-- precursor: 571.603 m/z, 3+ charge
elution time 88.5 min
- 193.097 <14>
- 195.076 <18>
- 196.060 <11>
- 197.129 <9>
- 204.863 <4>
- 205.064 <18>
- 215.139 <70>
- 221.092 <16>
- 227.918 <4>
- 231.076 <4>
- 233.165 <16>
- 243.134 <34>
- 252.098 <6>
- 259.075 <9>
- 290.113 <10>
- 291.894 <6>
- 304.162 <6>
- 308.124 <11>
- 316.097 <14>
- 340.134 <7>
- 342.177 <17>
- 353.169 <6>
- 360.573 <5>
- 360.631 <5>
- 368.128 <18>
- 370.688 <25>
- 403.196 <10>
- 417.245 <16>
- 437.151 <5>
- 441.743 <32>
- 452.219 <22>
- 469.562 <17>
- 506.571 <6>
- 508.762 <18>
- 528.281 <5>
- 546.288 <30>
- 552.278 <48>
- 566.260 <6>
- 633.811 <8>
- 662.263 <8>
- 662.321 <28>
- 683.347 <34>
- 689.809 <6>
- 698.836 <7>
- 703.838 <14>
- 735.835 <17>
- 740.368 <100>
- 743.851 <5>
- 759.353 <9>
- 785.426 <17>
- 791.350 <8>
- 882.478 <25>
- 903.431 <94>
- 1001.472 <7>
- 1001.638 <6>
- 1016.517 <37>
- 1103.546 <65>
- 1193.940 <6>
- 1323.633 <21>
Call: LEM(ox)GYSLYGHEIER, almost certain
PTMs: oxidation on M3; Elemental formula: C75H113N19O25S; Monoisotopic mass: 1711.7876 Da; Explained intensity: 73%; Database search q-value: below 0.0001; Protein match: Aminomethyltransferase (gcvT, Q8KBJ9); Measured neutral mass: 1711.787 Da; Order taken from the database: L1-E2, E13-R14
Interpreted peaks:
y2 304.162
y3 417.245
y4 546.288
y5 683.347
y5++ 342.177
y6 740.368
y6++ 370.688
y7 903.431
y7++ 452.219
y8 1016.517
y8++ 508.762
y9 1103.546
y9++ 552.278
y10++ 633.811
y11 1323.633
y11++ 662.321
y12++ 735.835
b2 243.134
y4-H2O 528.281
y12-CH4SO++ 703.838
y13-H2O++ 791.350
a2 215.139
internal GY-CO 193.097
internal M(ox)G 205.064
internal GY 221.092
internal GYS-H2O 290.113
internal GYS 308.124
internal M(ox)GY 368.128

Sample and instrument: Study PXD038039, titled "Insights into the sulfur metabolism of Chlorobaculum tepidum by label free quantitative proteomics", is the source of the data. Sample source (organism): Chlorobaculum tepidum TLS. Conditions of this sample: material: whole cell lysate; time: 20 hours post incubation. Proteins were subjected to digestion with trypsin. The technique used to fragment the peptides was HCD.